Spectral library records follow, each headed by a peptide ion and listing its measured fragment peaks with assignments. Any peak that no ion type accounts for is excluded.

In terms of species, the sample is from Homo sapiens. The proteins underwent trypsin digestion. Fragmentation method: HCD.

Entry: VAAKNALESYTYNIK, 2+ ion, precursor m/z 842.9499
129.1022 → 100 = y1-H2O;
130.0859 → 7 = y1-NH3;
136.0757 → 23 = imm. Y;
147.1124 → 8 = y1;
171.1117 → 30 = b2;
200.1389 → 40 = int AK;
242.1478 → 6 = b3;
374.2374 → 23 = y3;
484.2885 → 11 = b5;
537.2996 → 7 = y4;
638.3513 → 9 = y5;
888.4334 → 20 = y7;
1017.4810 → 25 = y8;
1130.5632 → 22 = y9;
1315.6477 → 25 = y11
ID confidence: confident, 99%

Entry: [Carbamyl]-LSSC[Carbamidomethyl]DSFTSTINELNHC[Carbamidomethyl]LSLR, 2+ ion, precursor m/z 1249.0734
157.0968 → 5 = b1;
175.1183 → 20 = y1;
201.1228 → 6 = int LS;
288.2008 → 11 = y2;
313.1519 → 11 = b3-H2O;
363.0951 → 15 = int SC[Carbamidomethyl]D;
375.2342 → 27 = y3;
450.1283 → 17 = int SSC[Carbamidomethyl]D;
488.3199 → 17 = y4;
648.3503 → 44 = y5;
675.2366 → 12 = b6-H2O;
693.2499 → 11 = b6;
785.4077 → 47 = y6;
822.3024 → 16 = b7-H2O;
829.4141 → 16 = y14^2;
882.4187 → 5 = y7-NH3;
899.4508 → 57 = y7;
902.9473 → 10 = y15^2;
903.4514 → 13 = y15^2 isotope;
941.3663 → 10 = b8;
946.4717 → 30 = y16^2;
995.4940 → 5 = y8-NH3;
1012.5363 → 38 = y8;
1127.5065 → 17 = y19^2;
1141.5682 → 31 = y9;
1162.5146 → 18 = y20-NH3^2;
1171.0292 → 46 = y20^2;
1238.5897 → 13 = y10-NH3;
1240.5682 → 100 = prec-NH3^2;
1255.6204 → 81 = y10;
1368.7031 → 39 = y11;
1469.7496 → 43 = y12;
1556.7800 → 58 = y13;
1640.8229 → 10 = y14-NH3;
1657.8334 → 58 = y14;
1804.8762 → 20 = y15;
1891.9476 → 12 = y16;
2006.9487 → 9 = y17;
2007.9683 → 13 = y17 isotope
ID confidence: confident, 99%

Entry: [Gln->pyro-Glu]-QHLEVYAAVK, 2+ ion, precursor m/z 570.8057
101.0713 → 10 = imm. Q;
102.0554 → 4 = imm. E;
110.0716 → 27 = imm. H;
129.1024 → 43 = y1-H2O;
130.0865 → 28 = y1-NH3;
136.0758 → 23 = imm. Y;
143.1180 → 7 = int AV-CO;
147.1129 → 39 = y1;
171.1132 → 6 = int AV;
201.1233 → 6 = int EV-CO;
207.1132 → 4 = int YA-CO;
215.1385 → 5 = int LE-CO;
221.1032 → 47 = a2;
228.1708 → 3 = y2-H2O;
229.1192 → 3 = int EV;
235.1090 → 4 = int YA;
242.1499 → 8 = int AAV;
243.1317 → 4 = int LE;
246.1811 → 12 = y2;
249.0982 → 100 = b2;
306.1450 → 7 = int YAA;
317.2183 → 9 = y3;
342.2029 → 4 = int LEV;
362.1813 → 23 = b3;
388.2550 → 10 = y4;
405.2134 → 7 = int VYAA;
491.2241 → 32 = b4;
551.3196 → 12 = y5;
562.2996 → 8 = a5;
590.2944 → 25 = b5;
725.3578 → 3 = a6;
753.3570 → 12 = b6;
779.4272 → 16 = y7;
824.3929 → 13 = b7;
892.5078 → 13 = y8;
895.4381 → 3 = b8
ID confidence: confident, 99%

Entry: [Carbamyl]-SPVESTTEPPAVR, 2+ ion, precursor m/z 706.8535
169.1333 → 21 = int PV-CO;
175.1186 → 12 = y1;
197.1277 → 19 = int PV;
201.1235 → 8 = int VE-CO;
210.0864 → 9 = b2-H2O;
228.0971 → 7 = b2;
229.1171 → 10 = int VE;
299.1711 → 10 = a3;
326.1708 → 27 = int PVE;
327.1686 → 10 = b3;
413.2003 → 14 = int PVES;
427.2272 → 3 = y8-NH3^2;
442.2773 → 3 = y4;
456.2087 → 4 = b4;
522.3039 → 4 = y5-NH3;
539.3294 → 100 = y5;
615.2935 → 3 = int PVESTT;
626.2781 → 3 = b6-H2O;
632.8289 → 7 = y12-H2O^2;
641.8328 → 18 = y12^2;
668.3718 → 19 = y6;
769.4220 → 33 = y7;
870.4636 → 24 = y8;
957.4973 → 51 = y9;
1068.5260 → 8 = y10-H2O;
1086.5414 → 64 = y10;
1185.6102 → 10 = y11
ID confidence: confident, 99%

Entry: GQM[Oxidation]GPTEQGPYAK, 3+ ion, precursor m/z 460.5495
127.0878 → 11 = int GP-CO;
129.1034 → 22 = y1-H2O;
130.0874 → 14 = y1-NH3;
136.0766 → 9 = imm. Y;
147.1141 → 20 = y1;
155.0826 → 12 = int GP;
168.0779 → 4 = b2-H2O;
169.0620 → 24 = b2-NH3;
177.0701 → 4 = int M[Oxidation]G-CO;
181.0980 → 6 = int PT-H2O;
186.0889 → 25 = b2;
199.1092 → 4 = int PT;
200.1409 → 10 = y2-H2O;
205.0658 → 7 = int M[Oxidation]G;
218.1516 → 43 = y2;
233.1303 → 20 = int PY-CO;
261.1257 → 10 = int PY;
269.1263 → 4 = b3-CH4SO;
316.0979 → 6 = b3-NH3;
318.1467 → 21 = int GPY;
332.1642 → 9 = int PYA;
333.1255 → 10 = b3;
373.1207 → 12 = b4-NH3;
381.2165 → 20 = y3;
389.1857 → 13 = int GPYA;
390.1449 → 13 = b4;
423.2010 → 6 = b5-CH4SO;
478.2702 → 33 = y4;
524.2534 → 12 = b6-CH4SO;
535.2914 → 100 = y5;
570.2392 → 12 = b6-H2O;
588.2482 → 5 = b6;
646.3261 → 56 = y6-NH3;
653.2927 → 5 = y12-NH3^2;
663.3505 → 18 = y6;
699.2853 → 5 = b7-H2O;
774.3862 → 11 = y7-H2O;
792.3975 → 9 = y7;
893.4435 → 4 = y8
ID confidence: confident, 99%

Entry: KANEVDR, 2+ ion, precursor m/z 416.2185
158.0910 → 3 = y1-NH3;
175.1184 → 46 = y1;
182.1286 → 3 = b2-H2O;
183.1126 → 3 = b2-NH3;
186.0878 → 3 = int AN;
200.1386 → 4 = b2;
244.0936 → 4 = int NE;
273.1161 → 4 = y2-NH3;
372.1898 → 4 = y3-NH3;
389.2137 → 17 = y3;
407.7047 → 21 = prec-NH3^2;
518.2543 → 18 = y4;
615.2728 → 14 = y5-NH3;
632.2971 → 67 = y5;
686.3111 → 6 = y6-NH3;
703.3350 → 100 = y6
ID confidence: confident, 99%